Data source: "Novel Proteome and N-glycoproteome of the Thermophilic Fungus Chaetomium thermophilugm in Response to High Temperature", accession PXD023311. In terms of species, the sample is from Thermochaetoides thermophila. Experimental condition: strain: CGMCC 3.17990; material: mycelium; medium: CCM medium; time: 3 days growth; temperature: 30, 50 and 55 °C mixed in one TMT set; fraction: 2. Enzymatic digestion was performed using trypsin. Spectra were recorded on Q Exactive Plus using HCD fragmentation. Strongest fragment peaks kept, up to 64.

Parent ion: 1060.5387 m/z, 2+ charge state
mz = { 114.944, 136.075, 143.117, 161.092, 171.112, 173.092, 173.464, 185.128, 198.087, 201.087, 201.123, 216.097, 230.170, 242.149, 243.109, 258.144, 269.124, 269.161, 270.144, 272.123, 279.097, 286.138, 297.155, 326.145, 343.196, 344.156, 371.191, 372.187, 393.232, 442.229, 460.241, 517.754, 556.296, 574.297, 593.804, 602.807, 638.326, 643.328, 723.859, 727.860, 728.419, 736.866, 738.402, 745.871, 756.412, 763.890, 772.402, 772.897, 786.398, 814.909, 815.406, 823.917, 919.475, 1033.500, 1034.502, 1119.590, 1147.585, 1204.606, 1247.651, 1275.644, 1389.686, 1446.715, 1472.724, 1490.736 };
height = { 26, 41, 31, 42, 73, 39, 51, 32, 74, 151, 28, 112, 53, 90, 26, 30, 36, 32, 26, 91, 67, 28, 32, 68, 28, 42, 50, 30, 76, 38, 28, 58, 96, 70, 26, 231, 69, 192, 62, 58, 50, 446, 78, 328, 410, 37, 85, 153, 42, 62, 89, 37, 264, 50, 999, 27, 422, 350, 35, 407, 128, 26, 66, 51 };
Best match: [+229.1629]-YYSIYDLGANTVGLAEAA
Chance of being right: 0.99
Runners-up: n/a
Monoisotopic mass: 2119.0676 Da
Assigned peaks: 136.075 [Y immonium], 143.117 [internal LG-28], 161.092 [y2], 171.112 [internal LG], 173.092 [internal AE-28], 185.128 [internal LA], 198.087 [internal NT-18], 201.087 [internal AE], 201.123 [internal SI], 216.097 [internal NT], 230.170 [tag ion], 242.149 [internal LGA], 243.109 [internal GAN], 258.144 [internal TVG], 272.123 [y3-18], 279.097 [internal YD], 286.138 [internal DLG], 344.156 [internal GANT], 371.191 [internal GLAE], 372.187 [internal NTVG], 393.232 [b1], 556.296 [b2], 643.328 [b3], 728.419 [a4], 738.402 [b4-18], 756.412 [b4], 919.475 [b5], 1034.502 [b6], 1119.590 [a7], 1147.585 [b7], 1204.606 [b8], 1247.651 [a9], 1275.644 [b9], 1389.686 [b10], 1472.724 [b11-18], 1490.736 [b11]